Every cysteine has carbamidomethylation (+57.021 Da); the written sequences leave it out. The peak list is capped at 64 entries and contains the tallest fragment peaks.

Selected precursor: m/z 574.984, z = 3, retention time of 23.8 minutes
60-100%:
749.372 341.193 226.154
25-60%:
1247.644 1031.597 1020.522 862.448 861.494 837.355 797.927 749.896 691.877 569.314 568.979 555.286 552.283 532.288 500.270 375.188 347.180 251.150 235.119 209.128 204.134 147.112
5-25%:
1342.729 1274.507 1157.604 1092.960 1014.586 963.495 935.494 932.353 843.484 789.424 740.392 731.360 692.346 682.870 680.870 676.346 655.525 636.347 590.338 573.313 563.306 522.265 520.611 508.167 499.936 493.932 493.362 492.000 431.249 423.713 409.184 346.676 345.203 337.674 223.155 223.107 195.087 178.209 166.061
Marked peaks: 147.11: y1 +K, 204.13: y2 +G, 341.19: y3 +H, 555.29: y5 +VD, 692.35: y6 +H, 346.68: y6²⁺, 749.37: y7 +G, 375.19: y7²⁺, 862.45: y8 +I, 963.50: y9 +T, 1020.52: y10 +G, 1247.64: y12 +NI, 680.87: y13²⁺ +L, 499.94: y14³⁺ +H, 797.93: y15²⁺ +P, 532.29: y15³⁺, 226.15: b2 +KP, 590.34: b5 +HLN, 861.49: b8 +IGT, 431.25: b8²⁺, 1031.60: b10 +IG, 691.88: b13²⁺ +HVD, 337.67: y6-H2O²⁺, 731.36: y7-H2O, 1342.73: y13-H2O, 740.39: y14-H2O²⁺, 209.13: b2-NH3, 345.20: b3-H2O, 573.31: b5-NH3, 843.48: b8-H2O, 682.87: b13-H2O²⁺, 568.98: parent-H2O³⁺, 569.31: parent-NH3³⁺, 195.09: int. GH, 223.16: int. HL-CO, 235.12: int. PH, 251.15: int. HL, 409.18: int. GHVD, 500.27: y14³⁺ iso1
Ranking:
#1 KPHLNIGTIGHVDHGK (confidence 99%)
Explained intensity: 73% | Cleavages seen: 14 of 15 | Neutral mass: 1721.930 Da | Termini: one end was not made by the enzyme | Order taken from the database: V12-D13

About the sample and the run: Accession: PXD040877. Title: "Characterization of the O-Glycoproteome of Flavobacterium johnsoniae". Sample source (organism): Flavobacterium johnsoniae UW101. The proteins had been digested by trypsin. The experiment used Orbitrap Fusion Lumos as its mass spectrometer.